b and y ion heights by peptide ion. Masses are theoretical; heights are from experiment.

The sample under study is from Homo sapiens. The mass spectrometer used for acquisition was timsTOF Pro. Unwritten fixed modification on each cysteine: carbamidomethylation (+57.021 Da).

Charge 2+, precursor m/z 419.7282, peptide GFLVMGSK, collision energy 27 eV
234.1448, int 999 [y2+]
422.2068, int 849 [y4+]
417.2496, int 714 [b4+]
521.2752, int 668 [y5+]
634.3593, int 511 [y6+]

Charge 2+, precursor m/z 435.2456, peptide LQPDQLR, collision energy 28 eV
628.3413, int 999 [y5+]
531.2885, int 583 [y4+]
416.2616, int 350 [y3+]
756.3999, int 346 [y6+]
288.2030, int 321 [y2+]

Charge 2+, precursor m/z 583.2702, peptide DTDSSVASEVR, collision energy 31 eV
747.3995, int 999 [y7+]
561.2991, int 952 [y5+]
490.2620, int 688 [y4+]
660.3675, int 621 [y6+]
274.1874, int 559 [y2+]
419.1409, int 543 [b4+]
949.4585, int 533 [y9+]
834.4316, int 202 [y8+]

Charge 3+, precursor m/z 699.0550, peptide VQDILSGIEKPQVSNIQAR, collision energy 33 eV
934.5154, int 999 [y17++]
374.2146, int 922 [y3+]
915.5007, int 694 [y8+]
998.5447, int 617 [y18++]
720.4019, int 611 [y13++]
763.9179, int 582 [y14++]
820.4600, int 517 [y15++]
1269.6909, int 505 [y11+]
861.4753, int 494 [b16++]
456.2453, int 476 [b4+]
877.0020, int 441 [y16++]
656.3614, int 423 [b6+]
343.1612, int 411 [b3+]
787.4421, int 400 [y7+]
1308.7158, int 341 [b12+]
1012.5534, int 259 [y9+]
228.1343, int 241 [b2+]

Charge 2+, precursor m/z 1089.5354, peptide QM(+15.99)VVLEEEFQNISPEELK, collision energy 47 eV
1057.5524, int 999 [y9+]
702.3668, int 848 [y6+]
615.3348, int 813 [y5+]
815.4509, int 720 [y7+]
518.2820, int 709 [y4+]
1462.7061, int 337 [y12+]
375.1697, int 244 [b3+]

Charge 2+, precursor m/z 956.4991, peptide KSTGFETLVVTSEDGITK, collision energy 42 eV
533.2930, int 999 [y5+]
521.2719, int 766 [b5+]
850.4153, int 573 [y8+]
749.3676, int 517 [y7+]
751.3621, int 386 [b7+]
963.5146, int 340 [b9+]
650.3144, int 329 [b6+]
949.4836, int 290 [y9+]
1048.5521, int 187 [y10+]